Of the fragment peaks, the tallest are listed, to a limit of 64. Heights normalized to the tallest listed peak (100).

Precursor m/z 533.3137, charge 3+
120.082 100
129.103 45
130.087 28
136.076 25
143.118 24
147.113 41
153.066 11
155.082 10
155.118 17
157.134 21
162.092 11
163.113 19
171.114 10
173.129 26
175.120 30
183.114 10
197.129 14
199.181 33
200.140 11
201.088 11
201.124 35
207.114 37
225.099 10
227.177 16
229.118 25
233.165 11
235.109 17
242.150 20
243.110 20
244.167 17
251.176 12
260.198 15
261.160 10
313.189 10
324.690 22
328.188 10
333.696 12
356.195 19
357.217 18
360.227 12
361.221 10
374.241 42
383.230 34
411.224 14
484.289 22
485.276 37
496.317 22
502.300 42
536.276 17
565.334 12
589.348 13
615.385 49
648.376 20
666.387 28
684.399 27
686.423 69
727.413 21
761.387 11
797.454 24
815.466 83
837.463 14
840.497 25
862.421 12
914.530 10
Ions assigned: y1-H2O (129.103); y1-NH3 (130.087); y1 (147.113); int LS-CO (173.129); b3-H2O²⁺ (183.114); int EA (201.088); int LS (201.124); int DL (229.118); int LQ (242.150); int QN (243.110); b2-NH3 (251.176); y2 (260.198); int ALQ (313.189); b6-H2O²⁺ (333.696); int LQN (356.195); y3-NH3 (357.217); y3 (374.241); b3 (383.230); y4-H2O (484.289); y4-NH3 (485.276); b4 (496.317); y4 (502.300); b5-H2O (565.334); y5 (615.385); b6-H2O (666.387); b6 (684.399); y6 (686.423); y7-H2O (797.454); y7 (815.466); y8 (914.530)
Putative peptide: [+26.0157]-IKDLSTVEALQNLK (confidence 0.85)
Modified residues: an acetaldehyde adduct on the N-terminus; Precursor error: +6.6 ppm; Bonds covered: 10 of 13; From protein: Acidic leucine-rich nuclear phosphoprotein 32 family member E (ANP32E, Q9BTT0); Observed mass: 1596.919 Da; Order not fixed by the main ion series: I1-D3, S5-T6

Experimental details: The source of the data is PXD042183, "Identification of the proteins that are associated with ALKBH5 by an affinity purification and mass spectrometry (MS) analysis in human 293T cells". The analysed material came from Homo sapiens. Sample details: strain: HEK293T; material: nuclear extract; genotype: overexpression of HA-tagged ALKBH5; treatment: anti-HA affinity purification (bait HA-ALKBH5); medium: DMEM with 10% fetal bovine serum; extract: anti-HA immunoprecipitate, in-gel. The protease used was trypsin. Fragment spectra were generated by HCD and measured on Q Exactive.